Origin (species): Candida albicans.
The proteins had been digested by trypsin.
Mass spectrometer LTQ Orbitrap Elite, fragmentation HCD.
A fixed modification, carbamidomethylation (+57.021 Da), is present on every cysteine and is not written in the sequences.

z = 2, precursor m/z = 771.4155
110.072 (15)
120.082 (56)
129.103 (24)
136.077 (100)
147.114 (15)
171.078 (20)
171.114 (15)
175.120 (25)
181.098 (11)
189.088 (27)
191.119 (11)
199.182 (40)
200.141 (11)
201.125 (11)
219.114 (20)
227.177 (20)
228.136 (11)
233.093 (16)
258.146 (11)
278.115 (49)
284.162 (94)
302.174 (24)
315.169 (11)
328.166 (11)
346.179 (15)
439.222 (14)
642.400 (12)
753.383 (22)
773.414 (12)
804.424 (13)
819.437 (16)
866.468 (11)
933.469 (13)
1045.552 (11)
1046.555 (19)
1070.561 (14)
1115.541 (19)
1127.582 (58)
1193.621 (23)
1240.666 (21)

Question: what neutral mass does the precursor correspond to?
First m/z − 1.00728, then × 2: 1540.816 Da.

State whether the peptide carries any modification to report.
No modifications to list.

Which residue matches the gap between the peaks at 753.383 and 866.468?
The spacing comes out at 113.085. That corresponds to leucine or isoleucine (L/I), residue mass 113.084.

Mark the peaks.
147.114	y1
439.222	y3
753.383	y6
866.468	y7
1070.561	y9
1127.582	y10
1240.666	y11
189.088	b2
302.174	b3
129.103	y1-18
258.146	y2-18
171.078	b2-18
284.162	b3-18
171.114	internal-IG
199.182	internal-II-28
200.141	internal-NL-28
201.125	internal-IS
227.177	internal-II
228.136	internal-NL
315.169	internal-ISN
120.082	imm F
136.077	imm Y

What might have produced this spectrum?
STIIGGFISNLYEK
Conf.: confident, 99%

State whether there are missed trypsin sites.
Missed sites: 0.